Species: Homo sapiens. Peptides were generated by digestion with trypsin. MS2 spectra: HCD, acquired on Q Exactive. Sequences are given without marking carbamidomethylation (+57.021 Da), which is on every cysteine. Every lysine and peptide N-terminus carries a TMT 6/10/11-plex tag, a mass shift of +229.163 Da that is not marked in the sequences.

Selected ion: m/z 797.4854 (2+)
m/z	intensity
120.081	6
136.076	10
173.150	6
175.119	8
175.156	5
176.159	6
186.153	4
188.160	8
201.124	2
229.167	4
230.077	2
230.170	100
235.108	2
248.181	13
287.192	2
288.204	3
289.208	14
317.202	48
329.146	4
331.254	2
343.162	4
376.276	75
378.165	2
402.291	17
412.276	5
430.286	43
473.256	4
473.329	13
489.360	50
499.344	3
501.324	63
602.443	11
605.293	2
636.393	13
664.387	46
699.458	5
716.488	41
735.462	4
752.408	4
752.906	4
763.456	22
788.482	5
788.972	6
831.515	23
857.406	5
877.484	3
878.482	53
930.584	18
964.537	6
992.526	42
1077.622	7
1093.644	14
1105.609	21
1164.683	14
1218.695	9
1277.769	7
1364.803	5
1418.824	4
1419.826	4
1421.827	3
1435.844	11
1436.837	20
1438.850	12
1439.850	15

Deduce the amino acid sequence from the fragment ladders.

The precursor m/z of 797.4854 at charge 2+ translates to a neutral mass of 1592.956 Da.

Beginning at water plus a proton (19.018), read the y ions from the C-terminus:
y1 376.276: +357.258 = K(+229.16)
y2 489.360: +113.084 = L/I
y3 602.443: +113.083 = L/I
y4 716.488: +114.045 = N
y5 831.515: +115.027 = D
y6 930.584: +99.069 = V
y7 1093.644: +163.060 = Y
y8 1164.683: +71.039 = A
y9 1277.769: +113.086 = L/I
Delta mass, final y ion to intact peptide (MH+): 316.19 = S with the terminal +229.16

b ladder as read from the N-terminus, with a proton (1.007) as the base:
b1 317.202: +316.195 = S with the terminal +229.16
b2 430.286: +113.084 = L/I
b3 501.324: +71.038 = A
b4 664.387: +163.063 = Y
b5 763.456: +99.069 = V
b6 878.482: +115.026 = D
b7 992.526: +114.044 = N
b8 1105.609: +113.083 = L/I
b9 1218.695: +113.086 = L/I
Delta mass, final b ion to full peptide (MH+ minus water): 357.26 = K(+229.16)

The spectrum matches SLAYVDNILK, whose calculated mass is 1592.954 Da. The ladders do not distinguish L from I.

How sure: confident
Peaks accounted for:
230.170  whole tag
376.276  y1
501.324  b3
878.482  b6
489.360  y2
317.202  b1
664.387  b4
430.286  b2
992.526  b7
716.488  y4
831.515  y5
763.456  b5
1105.609  b8
930.584  y6
402.291  a2
1093.644  y7
289.208  a1
1164.683  y8
473.329  a3
636.393  a4
602.443  y3
136.076  immonium Y
1218.695  b9
1077.622  a8
1277.769  y9
788.972  precursor-NH3²⁺
964.537  a7
412.276  b2-H2O
788.482  precursor-H2O²⁺
699.458  y4-NH3
735.462  a5
329.146  VDN internal
343.162  DNI internal
235.108  AY internal
230.077  DN internal
378.165  YVD internal